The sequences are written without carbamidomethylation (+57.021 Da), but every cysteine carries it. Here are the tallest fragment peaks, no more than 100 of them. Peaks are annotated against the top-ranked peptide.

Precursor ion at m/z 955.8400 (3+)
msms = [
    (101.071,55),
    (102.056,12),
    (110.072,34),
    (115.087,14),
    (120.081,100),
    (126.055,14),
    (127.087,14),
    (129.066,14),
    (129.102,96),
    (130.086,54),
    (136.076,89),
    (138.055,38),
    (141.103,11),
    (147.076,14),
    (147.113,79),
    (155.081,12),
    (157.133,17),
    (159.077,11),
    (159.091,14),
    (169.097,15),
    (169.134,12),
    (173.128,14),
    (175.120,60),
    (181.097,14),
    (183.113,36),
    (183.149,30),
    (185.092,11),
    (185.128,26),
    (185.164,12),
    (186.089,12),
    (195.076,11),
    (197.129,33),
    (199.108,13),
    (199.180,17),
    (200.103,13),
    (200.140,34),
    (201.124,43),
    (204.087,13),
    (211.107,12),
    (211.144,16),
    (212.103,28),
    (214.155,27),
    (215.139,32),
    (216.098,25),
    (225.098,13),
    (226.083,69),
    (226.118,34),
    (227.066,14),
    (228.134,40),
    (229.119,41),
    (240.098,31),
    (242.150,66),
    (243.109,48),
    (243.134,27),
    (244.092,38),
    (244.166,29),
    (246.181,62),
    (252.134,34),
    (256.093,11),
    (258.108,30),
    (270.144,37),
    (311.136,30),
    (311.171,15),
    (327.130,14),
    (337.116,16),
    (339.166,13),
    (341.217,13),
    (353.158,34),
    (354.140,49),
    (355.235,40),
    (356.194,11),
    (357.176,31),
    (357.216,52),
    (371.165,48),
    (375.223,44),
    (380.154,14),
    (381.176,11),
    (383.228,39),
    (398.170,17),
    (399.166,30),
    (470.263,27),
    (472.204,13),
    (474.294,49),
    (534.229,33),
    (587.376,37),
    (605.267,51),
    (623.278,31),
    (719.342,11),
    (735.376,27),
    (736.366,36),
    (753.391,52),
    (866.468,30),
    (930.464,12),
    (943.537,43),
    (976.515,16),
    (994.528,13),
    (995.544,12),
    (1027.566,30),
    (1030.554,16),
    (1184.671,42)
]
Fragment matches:
101.071: a1
102.056: imm. E
129.102: y1-H2O
130.086: y1-NH3
147.113: y1
225.098: b2-H2O
226.083: b2-NH3
242.150: int. GAI
243.109: b2
246.181: y2
252.134: int. PTA-H2O
270.144: int. PTA
339.166: int. QVE-H2O
341.217: int. IQV
353.158: b3-H2O
354.140: b3-NH3
355.235: int. IIQ
357.176: int. QVE
357.216: y3-H2O
371.165: b3
375.223: y3
383.228: int. PTAI
470.263: int. IQVE
472.204: int. QVED
474.294: y4
587.376: y5
623.278: b6-NH3
735.376: b7-H2O
736.366: b7-NH3
753.391: b7
866.468: b8
943.537: y8
976.515: b9-H2O
994.528: b9
1184.671: y11
Assignment: QNQPTAIIQVEDQNTGAIENIIVEVK picked at isotope +1
Probability correct: 90%
Modifications: none
Matched intensity: 47%
Cleavages seen: 12 of 25
Taxon: Homo sapiens
Observed mass: 2864.498 Da (M+1 peak)
Residues whose order the peaks leave open: Q1-N2, P4-I7, V10-T15, G16-I18, E19-I21

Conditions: The sample under study is from Homo sapiens. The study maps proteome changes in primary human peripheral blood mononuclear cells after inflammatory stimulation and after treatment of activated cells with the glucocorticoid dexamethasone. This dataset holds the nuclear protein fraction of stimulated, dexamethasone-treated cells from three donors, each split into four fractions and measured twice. Experimental condition: material: peripheral blood mononuclear cells; treatment: inflammatory stimulation plus dexamethasone; extract: nuclear proteins; method: Q Exactive LC-MS/MS. Proteolytic enzyme: trypsin. Peptides were fragmented with HCD.